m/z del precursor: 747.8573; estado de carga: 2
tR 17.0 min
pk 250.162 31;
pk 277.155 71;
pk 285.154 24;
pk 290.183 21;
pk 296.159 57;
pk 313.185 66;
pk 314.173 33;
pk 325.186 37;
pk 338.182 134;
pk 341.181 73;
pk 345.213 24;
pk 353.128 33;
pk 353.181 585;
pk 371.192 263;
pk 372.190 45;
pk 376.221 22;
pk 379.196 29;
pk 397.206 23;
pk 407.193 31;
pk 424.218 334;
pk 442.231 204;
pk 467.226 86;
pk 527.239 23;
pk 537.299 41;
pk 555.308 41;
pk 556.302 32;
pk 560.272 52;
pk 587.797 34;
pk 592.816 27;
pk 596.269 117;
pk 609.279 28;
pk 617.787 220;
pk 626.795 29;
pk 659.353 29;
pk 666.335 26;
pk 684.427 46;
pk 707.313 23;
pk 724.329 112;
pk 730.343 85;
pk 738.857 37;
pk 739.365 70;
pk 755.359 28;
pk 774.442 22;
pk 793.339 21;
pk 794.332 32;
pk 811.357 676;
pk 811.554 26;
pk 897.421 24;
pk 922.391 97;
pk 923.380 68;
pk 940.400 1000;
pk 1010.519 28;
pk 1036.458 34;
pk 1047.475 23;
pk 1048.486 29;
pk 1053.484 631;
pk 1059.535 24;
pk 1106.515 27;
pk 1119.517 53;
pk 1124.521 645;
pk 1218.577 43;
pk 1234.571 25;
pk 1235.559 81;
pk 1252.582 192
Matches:
* ELQALESQEEYR [99%]
Modified residues: none
Calculated monoisotopic mass: 1493.6998 Da
Bond coverage: 9 of 11
Ion assignments:
pk 250.162 31 (none);
pk 277.155 71 (none);
pk 285.154 24 (none);
pk 290.183 21 (none);
pk 296.159 57 (int(ALE-H2O));
pk 313.185 66 (int(LQA));
pk 314.173 33 (int(ALE));
pk 325.186 37 (none);
pk 338.182 134 (y2+);
pk 341.181 73 (none);
pk 345.213 24 (none);
pk 353.128 33 (none);
pk 353.181 585 (b3-H2O+);
pk 371.192 263 (b3+);
pk 372.190 45 (none);
pk 376.221 22 (none);
pk 379.196 29 (none);
pk 397.206 23 (none);
pk 407.193 31 (none);
pk 424.218 334 (b4-H2O+);
pk 442.231 204 (b4+);
pk 467.226 86 (y3+);
pk 527.239 23 (y8++);
pk 537.299 41 (b5-H2O+);
pk 555.308 41 (b5+);
pk 556.302 32 (none);
pk 560.272 52 (none);
pk 587.797 34 (none);
pk 592.816 27 (none);
pk 596.269 117 (y4+);
pk 609.279 28 (none);
pk 617.787 220 (y10-H2O++);
pk 626.795 29 (y10++);
pk 659.353 29 (none);
pk 666.335 26 (none);
pk 684.427 46 (none);
pk 707.313 23 (none);
pk 724.329 112 (y5+);
pk 730.343 85 (none);
pk 738.857 37 (p-H2O++);
pk 739.365 70 (none);
pk 755.359 28 (none);
pk 774.442 22 (none);
pk 793.339 21 (y6-H2O+);
pk 794.332 32 (y6-NH3+);
pk 811.357 676 (y6+);
pk 811.554 26 (none);
pk 897.421 24 (none);
pk 922.391 97 (y7-H2O+);
pk 923.380 68 (y7-NH3+);
pk 940.400 1000 (y7+);
pk 1010.519 28 (none);
pk 1036.458 34 (y8-NH3+);
pk 1047.475 23 (none);
pk 1048.486 29 (none);
pk 1053.484 631 (y8+);
pk 1059.535 24 (none);
pk 1106.515 27 (y9-H2O+);
pk 1119.517 53 (none);
pk 1124.521 645 (y9+);
pk 1218.577 43 (none);
pk 1234.571 25 (y10-H2O+);
pk 1235.559 81 (y10-NH3+);
pk 1252.582 192 (y10+)

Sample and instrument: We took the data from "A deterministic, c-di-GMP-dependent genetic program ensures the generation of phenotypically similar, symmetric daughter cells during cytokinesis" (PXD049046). The sample comes from Myxococcus xanthus. Conditions of this sample: material: cells; treatment: biotin 100 µM and cephalexin 35 µg/ml; time: 4 h; medium: 1% CTT liquid medium; extract: streptavidin enrichment of biotinylated proteins, on-bead tryptic digest. The sample was digested using trypsin. The instrument was Orbitrap Exploris 480, and the fragmentation method was HCD.